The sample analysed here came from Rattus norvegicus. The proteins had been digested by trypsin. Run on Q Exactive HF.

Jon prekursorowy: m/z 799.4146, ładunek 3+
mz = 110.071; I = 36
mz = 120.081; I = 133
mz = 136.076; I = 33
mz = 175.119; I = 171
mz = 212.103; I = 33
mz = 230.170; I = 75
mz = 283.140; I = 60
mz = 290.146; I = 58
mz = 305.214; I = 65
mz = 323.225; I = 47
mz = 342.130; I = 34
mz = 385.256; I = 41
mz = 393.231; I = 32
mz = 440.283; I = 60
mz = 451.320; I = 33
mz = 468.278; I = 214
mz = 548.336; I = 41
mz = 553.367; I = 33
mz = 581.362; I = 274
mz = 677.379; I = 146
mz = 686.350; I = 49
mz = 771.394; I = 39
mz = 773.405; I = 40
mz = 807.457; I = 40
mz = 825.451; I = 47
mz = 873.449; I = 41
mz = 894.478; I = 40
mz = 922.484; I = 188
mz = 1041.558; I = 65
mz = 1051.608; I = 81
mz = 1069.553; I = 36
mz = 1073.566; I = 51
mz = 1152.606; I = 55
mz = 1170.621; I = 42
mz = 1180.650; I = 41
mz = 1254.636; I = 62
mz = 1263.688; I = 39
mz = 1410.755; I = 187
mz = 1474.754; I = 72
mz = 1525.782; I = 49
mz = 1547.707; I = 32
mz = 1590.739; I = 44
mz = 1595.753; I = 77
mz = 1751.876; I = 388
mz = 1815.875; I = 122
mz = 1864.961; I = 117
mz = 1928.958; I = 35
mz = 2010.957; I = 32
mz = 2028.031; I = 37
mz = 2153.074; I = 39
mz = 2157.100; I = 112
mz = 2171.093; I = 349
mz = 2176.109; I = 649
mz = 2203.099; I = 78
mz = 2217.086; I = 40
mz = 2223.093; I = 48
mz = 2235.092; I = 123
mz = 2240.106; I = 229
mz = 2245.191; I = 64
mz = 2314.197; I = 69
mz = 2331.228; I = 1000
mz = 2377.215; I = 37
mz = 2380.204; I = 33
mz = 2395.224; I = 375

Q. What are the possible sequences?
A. [+304.2071]-YLPEDFM[+15.9949]ESLK[+304.2071]EDR
Match probability: 99%

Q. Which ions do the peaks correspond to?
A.
immonium F 120.081
immonium Y 136.076
y1 175.119
y2 290.146
cleaved tag 305.214
internal PED 342.130
a1 440.283
b1 468.278
a2 553.367
b2 581.362
internal K[+304.2071]ED 677.379
b4 807.457
b5 922.484
a6 1041.558
y6 1051.608
b6 1069.553
y7 1180.650
y8-64 1263.688
y9-64 1410.755
y9 1474.754
y10-64 1525.782
y12-64 1751.876
y12 1815.875
y13-64 1864.961
y13 1928.958

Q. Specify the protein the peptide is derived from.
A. Protein-tyrosine kinase 2-beta (Ptk2b, P70600), residues 135 to 148.

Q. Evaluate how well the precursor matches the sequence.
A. The calculated value is m/z 799.4148, and the resulting error is -0.3 ppm.

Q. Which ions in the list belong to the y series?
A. y1, y2, y6, y7, y9, y12 and y13.